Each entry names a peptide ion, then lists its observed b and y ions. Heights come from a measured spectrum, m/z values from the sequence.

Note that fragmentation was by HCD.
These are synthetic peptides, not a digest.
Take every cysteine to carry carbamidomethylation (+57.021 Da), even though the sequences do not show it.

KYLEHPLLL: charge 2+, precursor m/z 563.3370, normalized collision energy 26
132.102; 40 (y1) / 245.186; 290 (y2) / 292.166; 40 (b2) / 336.179; 10 (b5(2+)) / 358.270; 10 (y3)
384.706; 100 (b6(2+)) / 405.250; 30 (b3) / 441.248; 759 (b7(2+)) / 455.323; 310 (y4) / 497.790; 999 (b8(2+))
534.292; 50 (b4) / 592.382; 70 (y5) / 671.351; 549 (b5) / 721.424; 40 (y6) / 768.404; 30 (b6)
834.508; 170 (y7) / 881.488; 370 (b7) / 994.572; 70 (b8) / 997.572; 270 (y8)

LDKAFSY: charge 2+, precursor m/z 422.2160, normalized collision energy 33
182.081; 999 (y1) / 229.118; 100 (b2) / 269.113; 519 (y2) / 357.213; 50 (b3) / 416.182; 50 (y3)
428.250; 200 (b4) / 487.219; 30 (y4) / 575.319; 80 (b5) / 615.314; 230 (y5) / 662.351; 60 (b6)
730.341; 370 (y6)

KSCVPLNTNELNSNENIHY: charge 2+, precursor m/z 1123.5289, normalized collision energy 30
319.140; 999 (y2) / 376.165; 77 (b3) / 475.233; 768 (b4) / 546.267; 154 (y4) / 685.370; 154 (b6)
789.353; 77 (y6) / 876.385; 154 (y7) / 886.416; 154 (y15(2+)) / 964.463; 77 (b17(2+)) / 990.428; 230 (y8)
1032.992; 230 (b18(2+)) / 1059.481; 154 (y18(2+)) / 1103.512; 154 (y9)

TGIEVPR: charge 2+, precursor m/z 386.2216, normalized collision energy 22
159.076; 150 (b2) / 175.119; 10 (y1) / 272.172; 160 (y2) / 307.187; 260 (y5(2+)) / 335.698; 20 (y6(2+))
371.240; 250 (y3) / 401.203; 50 (b4) / 500.283; 999 (y4) / 613.367; 260 (y5) / 670.388; 250 (y6)